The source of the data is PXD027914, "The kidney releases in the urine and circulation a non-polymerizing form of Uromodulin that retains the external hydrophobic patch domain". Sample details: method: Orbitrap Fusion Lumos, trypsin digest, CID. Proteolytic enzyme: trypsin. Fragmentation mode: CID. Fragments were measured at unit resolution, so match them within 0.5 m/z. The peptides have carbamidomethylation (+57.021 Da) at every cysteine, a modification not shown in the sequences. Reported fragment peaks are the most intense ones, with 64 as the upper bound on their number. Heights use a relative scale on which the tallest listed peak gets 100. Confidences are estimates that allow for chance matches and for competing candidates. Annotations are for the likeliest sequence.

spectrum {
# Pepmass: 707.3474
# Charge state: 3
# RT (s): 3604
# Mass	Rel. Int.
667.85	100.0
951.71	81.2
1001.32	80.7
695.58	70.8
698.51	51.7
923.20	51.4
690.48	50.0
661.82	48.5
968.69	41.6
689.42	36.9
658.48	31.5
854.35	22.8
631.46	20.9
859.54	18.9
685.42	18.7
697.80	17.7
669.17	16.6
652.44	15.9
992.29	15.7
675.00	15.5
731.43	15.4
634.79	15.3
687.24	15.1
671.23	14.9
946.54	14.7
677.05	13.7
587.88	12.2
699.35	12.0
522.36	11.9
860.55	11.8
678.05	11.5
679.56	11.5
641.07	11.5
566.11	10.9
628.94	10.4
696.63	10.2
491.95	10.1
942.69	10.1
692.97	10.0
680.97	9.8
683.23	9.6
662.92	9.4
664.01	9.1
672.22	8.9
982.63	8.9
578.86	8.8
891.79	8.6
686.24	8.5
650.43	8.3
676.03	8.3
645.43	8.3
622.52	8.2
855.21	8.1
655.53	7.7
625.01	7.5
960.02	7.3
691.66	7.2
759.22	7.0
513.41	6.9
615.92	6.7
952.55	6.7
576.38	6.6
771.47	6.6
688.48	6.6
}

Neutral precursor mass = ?
2119.020 Da. Working: subtract the proton mass 1.00728 from the m/z, then multiply by 3.

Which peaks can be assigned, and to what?
731.43 (y7); 946.54 (y9); 968.69 (y18++); 522.36 (b10++); 587.88 (b11++); 695.58 (b13++); 923.20 (b17++); 615.92 (b17+++); 951.71 (b18++); 1001.32 (b19++); 667.85 (b19+++); 513.41 (b10-H2O++); 631.46 (y12++ or b12++); 859.54 (y8 or b8)

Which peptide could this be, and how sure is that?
{"IASGRPYNPSMSKPDGWGVT": "confident"}

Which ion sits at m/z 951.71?
The signal at m/z 951.71 corresponds to b18++, namely the first 18 residues (IASGRPYNPSMSKPDGWG), charge 2+.

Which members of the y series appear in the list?
y7, y9 and y18.

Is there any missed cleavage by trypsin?
Zero missed sites.